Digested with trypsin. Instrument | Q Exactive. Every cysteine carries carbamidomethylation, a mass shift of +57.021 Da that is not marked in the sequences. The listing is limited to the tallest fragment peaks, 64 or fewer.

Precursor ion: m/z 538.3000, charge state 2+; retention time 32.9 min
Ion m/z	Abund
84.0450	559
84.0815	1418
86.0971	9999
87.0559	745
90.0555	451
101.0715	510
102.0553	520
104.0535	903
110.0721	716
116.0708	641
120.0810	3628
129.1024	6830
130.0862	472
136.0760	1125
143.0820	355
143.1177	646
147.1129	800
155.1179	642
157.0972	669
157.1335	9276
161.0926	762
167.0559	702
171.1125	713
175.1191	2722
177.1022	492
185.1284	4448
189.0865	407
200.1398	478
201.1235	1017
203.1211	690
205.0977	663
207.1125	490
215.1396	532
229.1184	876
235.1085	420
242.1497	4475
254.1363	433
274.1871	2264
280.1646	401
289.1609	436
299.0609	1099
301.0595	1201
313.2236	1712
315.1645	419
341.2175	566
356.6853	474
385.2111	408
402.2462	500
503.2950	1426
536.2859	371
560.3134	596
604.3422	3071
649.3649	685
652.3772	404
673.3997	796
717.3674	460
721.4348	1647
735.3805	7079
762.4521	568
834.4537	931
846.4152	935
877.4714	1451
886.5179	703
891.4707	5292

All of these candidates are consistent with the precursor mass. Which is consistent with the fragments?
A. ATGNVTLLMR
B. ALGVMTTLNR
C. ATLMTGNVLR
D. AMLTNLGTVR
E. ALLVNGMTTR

Answer: B
Number of matched b and y ions: 1 for A, 11 for B, 1 for C, 2 for D and 3 for E.

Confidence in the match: 99%
Fragment matches: 175.1191 y1 | 289.1609 y2 | 402.2462 y3 | 503.2950 y4 | 604.3422 y5 | 735.3805 y6 | 834.4537 y7 | 891.4707 y8 | 185.1284 b2 | 242.1497 b3 | 341.2175 b4 | 717.3674 y6-H2O | 157.1335 a2 | 313.2236 a4 | 129.1024 GV-CO internal | 143.1177 LG-CO internal | 157.0972 GV internal | 171.1125 LG internal | 215.1396 TL internal | 86.0971 immonium L/I | 87.0559 immonium N | 104.0535 immonium M